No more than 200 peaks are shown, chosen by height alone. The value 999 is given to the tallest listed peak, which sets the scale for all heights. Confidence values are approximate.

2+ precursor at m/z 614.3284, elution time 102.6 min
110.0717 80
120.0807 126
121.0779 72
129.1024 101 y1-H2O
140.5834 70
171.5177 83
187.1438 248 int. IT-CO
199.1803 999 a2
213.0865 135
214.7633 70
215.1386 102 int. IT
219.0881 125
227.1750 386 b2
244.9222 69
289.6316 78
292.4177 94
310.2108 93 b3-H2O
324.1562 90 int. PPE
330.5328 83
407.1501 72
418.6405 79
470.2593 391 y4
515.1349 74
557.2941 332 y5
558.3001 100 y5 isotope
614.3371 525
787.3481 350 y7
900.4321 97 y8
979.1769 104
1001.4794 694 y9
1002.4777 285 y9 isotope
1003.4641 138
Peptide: LITLDDSPPEK (0.99)
Modified residues: none | Calculated monoisotopic mass: 1226.6394 Da | Matched intensity: 67% | Backbone bonds with an ion: 5 of 10 | From protein: PGR5-like protein 1A, chloroplastic (LOC112287583, A0A2K1JZ41) | Location: 325-335 | Organism: Physcomitrium patens | Neutral mass: 1226.642 Da | Stretches of unproven order: P8-K11

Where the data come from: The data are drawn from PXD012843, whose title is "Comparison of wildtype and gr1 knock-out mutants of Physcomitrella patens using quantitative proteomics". Sample species: Physcomitrium patens. Sample conditions: material: protonema; treatment: high light; time: 1 h; mixed genotypes: wild type background (plastid roGFP2 sensor line) and gr1 knockout. Digestion was done with trypsin. The instrument in this experiment was Q Exactive; ions were fragmented by HCD.